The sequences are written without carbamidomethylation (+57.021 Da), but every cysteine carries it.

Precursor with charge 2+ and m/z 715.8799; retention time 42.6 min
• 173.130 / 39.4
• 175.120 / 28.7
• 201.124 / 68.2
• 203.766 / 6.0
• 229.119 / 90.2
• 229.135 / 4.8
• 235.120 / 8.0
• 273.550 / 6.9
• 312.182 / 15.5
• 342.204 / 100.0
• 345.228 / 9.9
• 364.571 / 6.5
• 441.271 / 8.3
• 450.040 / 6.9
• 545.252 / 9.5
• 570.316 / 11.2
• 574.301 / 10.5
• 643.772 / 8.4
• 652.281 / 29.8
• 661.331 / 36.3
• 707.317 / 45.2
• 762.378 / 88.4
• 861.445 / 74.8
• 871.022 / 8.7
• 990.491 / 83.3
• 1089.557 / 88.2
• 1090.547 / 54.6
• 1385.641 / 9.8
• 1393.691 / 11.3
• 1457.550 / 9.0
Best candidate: DLIVEVTSNDAVR (prob. 0.99)
Modified residues: none
Calculated monoisotopic mass: 1429.7413 Da
Matched intensity: 71%
Cleavages seen: 9 of 12
Organism: Homo sapiens
Neutral mass: 1429.745 Da
Residues the ladder does not order: D1-L2, N9-D10, A11-V12
Assignments:
175.120: y1
345.228: y3
574.301: y5
661.331: y6
762.378: y7
861.445: y8
990.491: y9
1089.557: y10
229.119: b2
342.204: b3
441.271: b4
570.316: b5
201.124: a2

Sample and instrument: Sample species: Homo sapiens. The technique used to fragment the peptides was HCD.